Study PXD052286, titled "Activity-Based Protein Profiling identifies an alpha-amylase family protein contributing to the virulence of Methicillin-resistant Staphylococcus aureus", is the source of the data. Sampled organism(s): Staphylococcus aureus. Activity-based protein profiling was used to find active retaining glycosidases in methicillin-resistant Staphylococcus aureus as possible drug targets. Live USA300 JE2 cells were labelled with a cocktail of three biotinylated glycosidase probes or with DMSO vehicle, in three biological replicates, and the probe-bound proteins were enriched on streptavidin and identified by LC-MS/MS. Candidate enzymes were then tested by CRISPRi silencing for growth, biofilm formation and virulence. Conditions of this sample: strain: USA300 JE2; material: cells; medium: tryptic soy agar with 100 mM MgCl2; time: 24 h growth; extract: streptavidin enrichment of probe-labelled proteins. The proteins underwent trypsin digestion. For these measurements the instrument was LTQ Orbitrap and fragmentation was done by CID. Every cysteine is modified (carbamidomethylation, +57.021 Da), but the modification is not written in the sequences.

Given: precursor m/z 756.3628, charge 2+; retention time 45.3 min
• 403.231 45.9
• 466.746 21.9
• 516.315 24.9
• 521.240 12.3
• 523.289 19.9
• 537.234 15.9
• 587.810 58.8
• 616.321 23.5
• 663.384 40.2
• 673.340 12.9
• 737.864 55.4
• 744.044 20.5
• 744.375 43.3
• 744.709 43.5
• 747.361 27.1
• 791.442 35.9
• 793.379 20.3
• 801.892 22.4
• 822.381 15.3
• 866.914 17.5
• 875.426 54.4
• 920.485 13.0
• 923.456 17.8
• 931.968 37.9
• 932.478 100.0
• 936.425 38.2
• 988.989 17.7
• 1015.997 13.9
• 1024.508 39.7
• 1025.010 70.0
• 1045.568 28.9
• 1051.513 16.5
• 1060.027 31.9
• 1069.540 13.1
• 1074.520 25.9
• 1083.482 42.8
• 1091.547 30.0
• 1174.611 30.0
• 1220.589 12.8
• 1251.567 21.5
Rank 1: IFDSLNWVDQM(ox)K 0.90
PTMs: oxidation on M11; Chemical formula: C68H102N16O21S; Calculated mass: 1510.7126 Da; Mass error: -1.0 ppm; Matched intensity: 10%; Bond coverage: 4 of 11; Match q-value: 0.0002; Measured neutral mass: 1510.711 Da
Peak identities:
ion	m/z
y4	537.234
precursor-18(2+)	747.361
y6	822.381
y7	936.425
y10	1251.567